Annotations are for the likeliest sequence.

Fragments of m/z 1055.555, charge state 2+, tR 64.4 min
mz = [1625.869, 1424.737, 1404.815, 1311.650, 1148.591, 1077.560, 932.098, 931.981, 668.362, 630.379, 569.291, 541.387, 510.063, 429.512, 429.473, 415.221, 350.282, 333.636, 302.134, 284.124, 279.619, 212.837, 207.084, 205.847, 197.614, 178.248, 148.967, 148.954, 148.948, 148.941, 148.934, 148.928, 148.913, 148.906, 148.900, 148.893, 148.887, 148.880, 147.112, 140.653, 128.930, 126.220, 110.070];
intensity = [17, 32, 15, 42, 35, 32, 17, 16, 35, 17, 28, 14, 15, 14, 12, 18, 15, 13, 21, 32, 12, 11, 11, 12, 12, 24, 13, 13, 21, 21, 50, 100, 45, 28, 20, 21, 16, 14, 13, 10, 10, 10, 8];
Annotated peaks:
147.112,y1
630.379,y6
1077.560,y10
1148.591,y11
1311.650,y12
1424.737,y13
302.134,b3
415.221,b4
284.124,b3-18
569.291,b6-18
668.362,b7-18
Top hit: DSVLATVLYAGFENGALEIK - 90%
Calculated monoisotopic mass: 2109.0994 Da
Cleavages seen: 8 of 19
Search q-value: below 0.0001
Observed mass: 2109.095 Da

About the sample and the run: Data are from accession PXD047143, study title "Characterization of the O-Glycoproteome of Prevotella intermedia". The sample is from Prevotella intermedia ATCC 25611 = DSM 20706. Sample conditions: strain: ATCC 25611. Digested with trypsin. Spectra from Orbitrap Fusion Lumos.